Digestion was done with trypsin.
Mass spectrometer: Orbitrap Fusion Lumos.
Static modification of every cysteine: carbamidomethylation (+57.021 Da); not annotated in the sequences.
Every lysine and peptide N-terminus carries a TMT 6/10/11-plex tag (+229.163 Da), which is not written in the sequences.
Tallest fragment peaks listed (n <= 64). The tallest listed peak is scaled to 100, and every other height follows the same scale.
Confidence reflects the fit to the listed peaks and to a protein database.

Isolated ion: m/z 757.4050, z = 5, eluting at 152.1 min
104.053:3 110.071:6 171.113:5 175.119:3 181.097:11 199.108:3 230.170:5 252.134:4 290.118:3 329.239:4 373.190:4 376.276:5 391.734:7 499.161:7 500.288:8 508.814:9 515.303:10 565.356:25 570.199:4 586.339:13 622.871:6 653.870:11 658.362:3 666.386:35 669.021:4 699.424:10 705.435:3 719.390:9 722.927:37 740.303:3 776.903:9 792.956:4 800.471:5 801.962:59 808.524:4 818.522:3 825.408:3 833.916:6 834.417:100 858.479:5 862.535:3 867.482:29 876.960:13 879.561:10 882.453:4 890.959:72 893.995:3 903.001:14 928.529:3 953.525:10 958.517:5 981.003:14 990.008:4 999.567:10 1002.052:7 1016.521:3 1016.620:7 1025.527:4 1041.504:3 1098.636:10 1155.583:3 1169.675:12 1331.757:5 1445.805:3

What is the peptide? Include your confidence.
1. VADALTQAVAHMDDLPTAMSALSDLHAYKLR	99%

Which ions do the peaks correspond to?
104.053 [immonium M]; 110.071 [immonium H]; 171.113 [AV internal]; 175.119 [y1]; 181.097 [PT-H2O internal]; 199.108 [PT internal]; 230.170 [intact tag]; 290.118 [AMS internal]; 329.239 [b1]; 499.161 [HMDD internal]; 508.814 [y6²⁺]; 515.303 [b3]; 565.356 [y7²⁺]; 586.339 [b4]; 622.871 [y8²⁺]; 653.870 [b11²⁺]; 666.386 [y9²⁺]; 699.424 [b5]; 719.390 [b12²⁺]; 722.927 [y10²⁺]; 776.903 [b13²⁺]; 792.956 [y12-H2O²⁺]; 800.471 [b6]; 801.962 [y12²⁺]; 808.524 [y4]; 825.408 [b14-H2O²⁺]; 834.417 [b14²⁺]; 858.479 [y13-H2O²⁺]; 862.535 [y5-NH3]; 867.482 [y13²⁺]; 879.561 [y5]; 882.453 [b15-NH3²⁺]; 890.959 [b15²⁺]; 893.995 [y14-H2O²⁺]; 903.001 [y14²⁺]; 928.529 [b7]; 953.525 [y15²⁺]; 981.003 [b17-H2O²⁺]; 990.008 [b17²⁺]; 999.567 [b8]; 1002.052 [y16²⁺]; 1016.521 [b18-H2O²⁺]; 1016.620 [y6]; 1025.527 [b18²⁺]; 1098.636 [b9]; 1169.675 [b10]; 1331.757 [y9]

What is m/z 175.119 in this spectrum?
Identity of m/z 175.119: y1 - the last residue (R), charge 1+.

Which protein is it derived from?
Hemoglobin subunit alpha (HBA, P07405), residues 62 to 92; the same sequence is also encoded elsewhere (other genes: 2).

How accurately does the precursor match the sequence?
By calculation the m/z is 757.4053, which means an error of -0.4 ppm.